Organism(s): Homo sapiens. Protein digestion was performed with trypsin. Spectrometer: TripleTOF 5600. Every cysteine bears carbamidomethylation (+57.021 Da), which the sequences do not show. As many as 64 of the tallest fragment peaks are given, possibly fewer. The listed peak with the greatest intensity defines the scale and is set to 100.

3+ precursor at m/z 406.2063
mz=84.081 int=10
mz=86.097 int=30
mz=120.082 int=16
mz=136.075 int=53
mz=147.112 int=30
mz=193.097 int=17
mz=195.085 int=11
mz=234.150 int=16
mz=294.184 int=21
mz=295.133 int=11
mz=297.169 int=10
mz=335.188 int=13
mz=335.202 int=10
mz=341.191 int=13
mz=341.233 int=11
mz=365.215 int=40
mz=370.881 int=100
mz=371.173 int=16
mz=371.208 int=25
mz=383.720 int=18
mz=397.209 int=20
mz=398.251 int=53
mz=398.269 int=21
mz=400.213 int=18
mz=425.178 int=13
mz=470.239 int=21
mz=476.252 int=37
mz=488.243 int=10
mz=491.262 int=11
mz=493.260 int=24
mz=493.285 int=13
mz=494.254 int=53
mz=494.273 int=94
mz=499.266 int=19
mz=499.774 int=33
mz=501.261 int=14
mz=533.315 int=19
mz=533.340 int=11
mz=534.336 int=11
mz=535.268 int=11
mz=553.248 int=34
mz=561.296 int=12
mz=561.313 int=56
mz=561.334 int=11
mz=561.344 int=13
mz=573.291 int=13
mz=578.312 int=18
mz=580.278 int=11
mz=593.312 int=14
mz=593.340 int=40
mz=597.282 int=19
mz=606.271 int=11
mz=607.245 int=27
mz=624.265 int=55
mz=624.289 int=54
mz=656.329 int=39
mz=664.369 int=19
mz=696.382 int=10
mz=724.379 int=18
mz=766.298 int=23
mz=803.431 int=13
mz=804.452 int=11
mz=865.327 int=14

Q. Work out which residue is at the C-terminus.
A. K = lysine.

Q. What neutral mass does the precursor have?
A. From (m/z − 1.00728) × 3 we get 1215.597 Da.

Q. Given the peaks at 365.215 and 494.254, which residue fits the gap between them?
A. A residue mass of 129.043, that of glutamate (E), matches the observed gap of 129.039.

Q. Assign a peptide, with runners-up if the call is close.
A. ATHDQAVEAFK, very high, 99%

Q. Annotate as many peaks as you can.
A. 147.112 [y1], 294.184 [y2], 365.215 [y3], 494.254 [y4], 593.340 [y5], 297.169 [y5++], 664.369 [y6], 573.291 [y10++], 425.178 [b4], 624.265 [b6], 476.252 [y4-H2O], 606.271 [b6-H2O], 607.245 [b6-NH3], 84.081 [immonium K-NH3], 120.082 [immonium F]

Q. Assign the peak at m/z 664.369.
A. At m/z 664.369 the ion is y6, which denotes the last 6 residues (AVEAFK), charge 1+.

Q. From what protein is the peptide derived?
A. E3 ubiquitin-protein ligase PDZRN3 (PDZRN3, Q9UPQ7), residues 315 to 325.

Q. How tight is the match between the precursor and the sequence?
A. +7.1 ppm, based on a calculated m/z of 406.2034.

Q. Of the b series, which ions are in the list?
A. b4 and b6.